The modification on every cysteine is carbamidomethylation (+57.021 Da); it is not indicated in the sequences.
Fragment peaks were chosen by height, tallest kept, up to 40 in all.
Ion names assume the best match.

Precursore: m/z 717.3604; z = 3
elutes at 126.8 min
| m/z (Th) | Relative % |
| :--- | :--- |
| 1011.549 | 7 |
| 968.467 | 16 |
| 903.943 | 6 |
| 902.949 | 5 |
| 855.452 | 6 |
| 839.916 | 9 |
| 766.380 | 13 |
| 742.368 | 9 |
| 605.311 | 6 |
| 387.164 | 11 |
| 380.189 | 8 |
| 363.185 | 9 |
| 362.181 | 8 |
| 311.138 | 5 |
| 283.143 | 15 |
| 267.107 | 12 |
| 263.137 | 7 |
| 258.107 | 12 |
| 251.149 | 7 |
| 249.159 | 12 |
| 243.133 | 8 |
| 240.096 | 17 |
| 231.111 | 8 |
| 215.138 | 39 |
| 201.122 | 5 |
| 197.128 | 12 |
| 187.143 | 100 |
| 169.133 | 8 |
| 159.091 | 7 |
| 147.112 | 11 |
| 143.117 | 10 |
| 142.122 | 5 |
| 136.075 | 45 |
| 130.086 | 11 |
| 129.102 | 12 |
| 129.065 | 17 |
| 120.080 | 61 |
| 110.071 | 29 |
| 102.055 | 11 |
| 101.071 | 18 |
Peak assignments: {"147.112": "y1 +K", "363.185": "y3 +SE", "605.311": "y5 +EI", "742.368": "y6 +H", "855.452": "y7 +L", "1011.549": "y9 +GV", "766.380": "y13 2+", "839.916": "y14 2+ +F", "903.943": "y15 2+ +Q", "968.467": "y16 2+ +E", "215.138": "b2 +TL", "129.102": "y1-H2O", "130.086": "y1-NH3", "197.128": "b2-H2O", "187.143": "a2", "201.122": "IS internal", "240.096": "EQ-H2O internal", "243.133": "LE internal", "251.149": "LH internal", "258.107": "EQ internal", "267.107": "HE internal", "283.143": "FY-CO internal", "311.138": "FY internal", "362.181": "LHE-H2O internal", "380.189": "LHE internal", "101.071": "Imm-Q", "102.055": "Imm-E", "110.071": "Imm-H", "120.080": "Imm-F", "136.075": "Imm-Y"}
Putative peptide: TLEQFYIEDGVLHEISEK (confident)
Modifications: none | Monoisotopic mass: 2149.0579 Da | Error: +0.7 ppm | Backbone bonds with an ion: 10 of 17 | Neutral mass: 2149.059 Da | Order taken from the database: T1-L2, Y6-D9, G10-V11, E14-I15, S16-E17

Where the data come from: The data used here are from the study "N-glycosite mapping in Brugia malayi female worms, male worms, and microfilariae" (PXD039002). The analysed material came from Brugia malayi. The protein sample was treated with trypsin for digestion. Precursors were fragmented using HCD; instrument: Q Exactive.